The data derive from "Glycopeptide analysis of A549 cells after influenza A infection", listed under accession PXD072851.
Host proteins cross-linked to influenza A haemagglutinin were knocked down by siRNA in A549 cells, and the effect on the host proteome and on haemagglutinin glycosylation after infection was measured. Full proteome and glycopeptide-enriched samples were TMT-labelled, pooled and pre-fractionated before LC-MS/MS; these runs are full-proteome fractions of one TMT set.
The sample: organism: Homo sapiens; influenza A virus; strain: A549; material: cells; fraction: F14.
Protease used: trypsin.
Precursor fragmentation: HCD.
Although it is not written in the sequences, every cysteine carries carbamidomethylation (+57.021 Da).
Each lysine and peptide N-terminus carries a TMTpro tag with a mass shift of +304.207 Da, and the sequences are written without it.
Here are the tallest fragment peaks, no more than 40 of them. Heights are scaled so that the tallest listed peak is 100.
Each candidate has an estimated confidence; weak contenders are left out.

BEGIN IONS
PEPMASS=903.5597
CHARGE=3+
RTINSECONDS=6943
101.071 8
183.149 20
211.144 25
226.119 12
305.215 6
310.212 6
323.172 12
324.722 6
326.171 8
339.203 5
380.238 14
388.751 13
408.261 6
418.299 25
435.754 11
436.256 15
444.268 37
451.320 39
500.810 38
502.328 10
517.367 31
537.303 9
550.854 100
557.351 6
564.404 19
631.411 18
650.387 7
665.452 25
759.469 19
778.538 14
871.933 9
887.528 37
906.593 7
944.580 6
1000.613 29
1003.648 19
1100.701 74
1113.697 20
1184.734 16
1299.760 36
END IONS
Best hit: LVNQQLLADPLVPPQLTIK
Posterior probability: 0.99
Modifications: only the fixed ones
Elemental formula: C113[13C]14H216N26[15N]4O33
Theoretical neutral mass: 2707.6497 Da
Precursor mass error: +2.8 ppm
Share of listed intensity explained: 82%
Bonds covered: 16 of 18
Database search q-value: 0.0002
Precursor neutral mass: 2707.657 Da
Annotation:
101.071 → Q immonium
183.149 → int(PL-CO)
211.144 → int(PL)
226.119 → int(PQ)
305.215 → intact tag
310.212 → int(PLV)
323.172 → int(PPQ)
326.171 → int(DPL)
339.203 → int(PQL)
418.299 → b_1
436.256 → int(PPQL)
451.320 → y_1
502.328 → y_6++
517.367 → b_2
537.303 → int(PPQLT)
550.854 → y_7++
564.404 → y_2
631.411 → b_3
650.387 → int(PPQLTI)
665.452 → y_3
759.469 → b_4
778.538 → y_4
887.528 → b_5
906.593 → y_5
1000.613 → b_6
1003.648 → y_6
1100.701 → y_7
1113.697 → b_7
1184.734 → b_8
1299.760 → b_9